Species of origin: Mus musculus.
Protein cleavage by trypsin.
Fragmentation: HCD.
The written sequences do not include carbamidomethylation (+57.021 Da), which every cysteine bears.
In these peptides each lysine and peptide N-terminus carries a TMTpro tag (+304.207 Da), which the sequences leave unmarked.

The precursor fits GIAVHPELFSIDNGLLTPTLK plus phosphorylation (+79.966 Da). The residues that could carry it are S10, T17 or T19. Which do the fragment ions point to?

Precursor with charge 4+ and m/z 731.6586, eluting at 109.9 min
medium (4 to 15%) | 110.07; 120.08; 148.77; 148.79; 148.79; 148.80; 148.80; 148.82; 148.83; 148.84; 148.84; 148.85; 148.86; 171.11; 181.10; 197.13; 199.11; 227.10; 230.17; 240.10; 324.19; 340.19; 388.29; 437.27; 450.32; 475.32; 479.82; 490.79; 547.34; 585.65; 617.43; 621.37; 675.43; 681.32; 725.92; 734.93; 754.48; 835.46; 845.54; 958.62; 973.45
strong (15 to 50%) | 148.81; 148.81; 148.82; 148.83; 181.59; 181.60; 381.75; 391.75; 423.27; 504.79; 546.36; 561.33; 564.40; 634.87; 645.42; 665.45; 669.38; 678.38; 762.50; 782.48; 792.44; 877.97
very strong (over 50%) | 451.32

A modification at T17 accounts for y4++ at 381.75, y3 at 665.45 and y4 at 762.50, whereas one at T19 does not. The ion evidence from b10++ at 678.38, b12++ at 792.44 and b14++ at 877.97 matches a modified T17 and not a modification on S10. The modified site is T17, giving GIAVHPELFSIDNGLLT(ph)PTLK.

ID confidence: secure
Explained peaks: 110.07 is H immonium, 120.08 is F immonium, 171.11 is int AV, 181.10 is int PT-H2O, 199.11 is int PT, 227.10 is int PE, 340.19 is int PEL, 381.75 is y4++, 391.75 is b5++, 423.27 is y5-H3PO4++, 451.32 is y1, 475.32 is b2, 479.82 is y6-H3PO4++, 504.79 is b7++, 546.36 is b3, 561.33 is b8++, 564.40 is y2, 617.43 is a4, 634.87 is b9++, 645.42 is b4, 665.45 is y3, 669.38 is b10-H2O++, 678.38 is b10++, 725.92 is b11-H2O++, 734.93 is b11++, 754.48 is a5, 762.50 is y4, 782.48 is b5, 792.44 is b12++, 845.54 is y5-H3PO4, 877.97 is b14++, 958.62 is y6-H3PO4